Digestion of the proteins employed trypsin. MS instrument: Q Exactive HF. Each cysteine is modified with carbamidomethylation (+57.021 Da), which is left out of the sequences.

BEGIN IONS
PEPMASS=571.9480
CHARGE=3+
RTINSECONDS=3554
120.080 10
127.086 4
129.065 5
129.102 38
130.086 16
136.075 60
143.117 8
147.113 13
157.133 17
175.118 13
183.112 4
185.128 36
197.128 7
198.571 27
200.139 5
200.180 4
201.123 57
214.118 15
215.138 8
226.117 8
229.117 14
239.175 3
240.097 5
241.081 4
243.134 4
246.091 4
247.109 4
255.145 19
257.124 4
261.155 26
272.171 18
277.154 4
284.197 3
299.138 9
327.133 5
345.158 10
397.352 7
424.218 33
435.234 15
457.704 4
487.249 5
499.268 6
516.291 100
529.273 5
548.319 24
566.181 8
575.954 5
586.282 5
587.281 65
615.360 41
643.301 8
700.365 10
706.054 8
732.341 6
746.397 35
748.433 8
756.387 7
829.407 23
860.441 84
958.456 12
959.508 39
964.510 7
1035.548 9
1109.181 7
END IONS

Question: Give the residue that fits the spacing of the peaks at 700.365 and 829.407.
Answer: The peaks are 129.042 apart, matching glutamate (E) with residue mass 129.043.

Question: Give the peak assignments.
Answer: 587.28 (y4); 136.08 (Y immonium); 201.12 (a2); 129.10 (y1-H2O); 424.22 (y3); 261.16 (y2); 829.41 (y6); 130.09 (y1-NH3); 229.12 (b2); 147.11 (y1); 958.46 (y7); 700.37 (y5); 643.30 (b6); 756.39 (b7); 586.28 (b5)

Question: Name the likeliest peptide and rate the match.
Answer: DLQQTGLEEIYYNK
Estimated confidence: 0.99
Runners-up: -

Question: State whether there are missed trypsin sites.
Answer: Missed sites: 0.